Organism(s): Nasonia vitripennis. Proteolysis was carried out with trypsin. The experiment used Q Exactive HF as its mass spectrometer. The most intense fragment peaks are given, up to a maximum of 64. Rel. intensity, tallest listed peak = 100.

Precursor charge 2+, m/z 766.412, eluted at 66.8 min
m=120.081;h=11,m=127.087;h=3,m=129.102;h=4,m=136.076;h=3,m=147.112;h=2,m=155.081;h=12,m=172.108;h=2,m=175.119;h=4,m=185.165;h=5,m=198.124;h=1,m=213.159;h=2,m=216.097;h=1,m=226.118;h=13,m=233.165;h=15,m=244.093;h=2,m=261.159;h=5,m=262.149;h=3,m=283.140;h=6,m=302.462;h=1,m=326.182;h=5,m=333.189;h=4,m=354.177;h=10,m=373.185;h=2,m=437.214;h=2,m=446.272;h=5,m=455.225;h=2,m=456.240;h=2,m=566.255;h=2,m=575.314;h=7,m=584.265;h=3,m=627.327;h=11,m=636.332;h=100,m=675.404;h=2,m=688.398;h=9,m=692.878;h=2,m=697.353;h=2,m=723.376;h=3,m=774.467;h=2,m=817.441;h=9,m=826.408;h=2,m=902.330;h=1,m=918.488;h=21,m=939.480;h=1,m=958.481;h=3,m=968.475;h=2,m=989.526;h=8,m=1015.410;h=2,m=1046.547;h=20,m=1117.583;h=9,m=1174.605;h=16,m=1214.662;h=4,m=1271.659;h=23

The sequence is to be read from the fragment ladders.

Neutral mass 1530.809 Da (precursor m/z 766.412, 2+).

Beginning at water plus a proton (19.018), read the y ions from the C-terminus:
y1 175.119: +156.101 = R
y2 262.149: +87.030 = S
y3 333.189: +71.040 = A
y4 446.272: +113.083 = L/I
y5 575.314: +129.042 = E
y6 688.398: +113.084 = L/I
y7 817.441: +129.043 = E
y8 918.488: +101.047 = T
y9 989.526: +71.038 = A
y10 1046.547: +57.021 = G
y11 1117.583: +71.036 = A
y12 1174.605: +57.022 = G
y13 1271.659: +97.054 = P
From: last y ion; to: whole peptide (MH+); difference: 260.16 = a gap that could be F + L/I

So far the sequence reads [gap 260.16]PGAGATELELASR, with masses in place of the unread parts. Each L may be isoleucine.

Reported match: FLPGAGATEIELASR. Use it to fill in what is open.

- FL: calculated 260.152, observed 260.16
Calculated mass 1530.804 Da; observed 1530.809 Da.

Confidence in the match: near certain, 99%
Peaks accounted for:
| m/z | ion |
|---|---|
| 175.119 | y1 |
| 262.149 | y2 |
| 333.189 | y3 |
| 446.272 | y4 |
| 575.314 | y5 |
| 688.398 | y6 |
| 817.441 | y7 |
| 918.488 | y8 |
| 989.526 | y9 |
| 1046.547 | y10 |
| 1117.583 | y11 |
| 1174.605 | y12 |
| 1271.659 | y13 |
| 636.332 | y13++ |
| 692.878 | y14++ |
| 261.159 | b2 |
| 627.327 | y13-H2O++ |
| 826.408 | b9-H2O |
| 233.165 | a2 |
| 127.087 | int. PG-CO |
| 155.081 | int. PG |
| 226.118 | int. PGA |
| 283.140 | int. PGAG |
| 354.177 | int. PGAGA |
| 455.225 | int. PGAGAT |
| 120.081 | imm(F) |